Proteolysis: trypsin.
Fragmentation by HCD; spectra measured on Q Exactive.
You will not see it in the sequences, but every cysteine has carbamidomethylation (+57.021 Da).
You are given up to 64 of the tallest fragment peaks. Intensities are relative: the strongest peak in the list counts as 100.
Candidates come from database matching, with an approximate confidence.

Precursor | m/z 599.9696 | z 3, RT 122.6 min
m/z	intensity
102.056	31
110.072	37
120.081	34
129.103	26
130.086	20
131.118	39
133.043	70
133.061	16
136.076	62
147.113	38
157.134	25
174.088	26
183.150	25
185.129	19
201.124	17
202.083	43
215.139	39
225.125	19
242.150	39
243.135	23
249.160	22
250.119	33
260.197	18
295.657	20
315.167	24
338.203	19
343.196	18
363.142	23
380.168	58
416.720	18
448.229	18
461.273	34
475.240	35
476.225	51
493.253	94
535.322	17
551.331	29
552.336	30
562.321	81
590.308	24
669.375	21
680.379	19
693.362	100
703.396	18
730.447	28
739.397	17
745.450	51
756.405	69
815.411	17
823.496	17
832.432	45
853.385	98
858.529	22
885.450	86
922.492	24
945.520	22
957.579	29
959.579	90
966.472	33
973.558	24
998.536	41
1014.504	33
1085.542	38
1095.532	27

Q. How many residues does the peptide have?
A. Length: 15 residues.

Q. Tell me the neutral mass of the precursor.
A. It comes to 1796.887 Da, via (m/z − 1.00728) × 3.

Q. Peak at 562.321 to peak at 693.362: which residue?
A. The step is 131.041; methionine (M) has residue mass 131.040 and matches it.

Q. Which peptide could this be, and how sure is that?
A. QNHIPIELCMTSNIK
Confidence in the match: 0.99
Close rivals: -

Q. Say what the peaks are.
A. 693.36 is y6; 853.39 is y7; 493.25 is b4; 562.32 is y5; 133.04 is C(cam) immonium; 380.17 is b3; 476.23 is b4-NH3; 832.43 is b7; 202.08 is internal SN; 215.14 is internal IE-CO; 147.11 is y1; 110.07 is H immonium; 475.24 is b4-H2O; 461.27 is y4; 966.47 is y8; 102.06 is E immonium; 1095.53 is y9; 174.09 is internal SN-CO; 129.10 is y1-H2O; 590.31 is b5; 315.17 is internal SNI; 363.14 is b3-NH3; 243.14 is internal IE; 945.52 is b8; 295.66 is b5++; 130.09 is y1-NH3; 225.13 is internal IE-H2O; 343.20 is b6-H2O++; 703.40 is b6; 416.72 is b7++; 260.20 is y2; 815.41 is b7-NH3